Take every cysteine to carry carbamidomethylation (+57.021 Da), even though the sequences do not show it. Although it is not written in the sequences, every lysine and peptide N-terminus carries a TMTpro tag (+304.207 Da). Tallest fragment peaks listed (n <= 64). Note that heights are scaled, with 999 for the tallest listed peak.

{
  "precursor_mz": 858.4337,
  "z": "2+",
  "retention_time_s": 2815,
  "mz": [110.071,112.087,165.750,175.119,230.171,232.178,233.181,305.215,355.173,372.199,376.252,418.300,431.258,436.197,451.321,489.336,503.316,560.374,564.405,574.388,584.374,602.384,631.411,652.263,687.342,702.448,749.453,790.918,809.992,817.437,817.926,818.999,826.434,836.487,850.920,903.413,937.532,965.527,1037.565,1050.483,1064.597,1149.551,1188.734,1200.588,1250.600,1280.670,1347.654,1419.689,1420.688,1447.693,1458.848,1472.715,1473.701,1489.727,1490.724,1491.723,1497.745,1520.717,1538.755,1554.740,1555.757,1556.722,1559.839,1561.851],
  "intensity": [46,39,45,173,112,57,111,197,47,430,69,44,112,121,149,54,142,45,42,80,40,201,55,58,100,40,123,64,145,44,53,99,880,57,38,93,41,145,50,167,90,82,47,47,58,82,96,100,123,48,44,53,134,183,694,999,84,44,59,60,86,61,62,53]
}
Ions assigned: parent-CH4SO^2 826.43 | y3-CH4SO 372.20 | b3 602.38 | cleaved tag 305.22 | y1 175.12 | y9-CH4SO 1050.48 | b6 965.53 | b2 503.32 | b4 749.45 | y3 436.20 | y6-CH4SO 687.34 | y8-CH4SO 903.41 | b7 1064.60 | b9 1280.67 | y10-CH4SO 1149.55 | a3 574.39 | y11-CH4SO 1250.60 | b5 836.49 | a6 937.53 | b3-H2O 584.37 | Imm-R-NH3 112.09
First choice: PTVFSEVTDNM(ox)R [0.99]
Modified residues: oxidation on M11
Error: +0.4 ppm
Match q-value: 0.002
Protein's organism: Homo sapiens
Observed mass: 1714.853 Da
Residues the ladder does not order: P1-T2, T8-D9, N10-M11

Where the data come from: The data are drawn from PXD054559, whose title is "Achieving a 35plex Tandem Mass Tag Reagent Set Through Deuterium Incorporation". The sample was prepared from Homo sapiens. Recorded for this sample: material: cells. Digestion: trypsin. Fragmentation was carried out by HCD.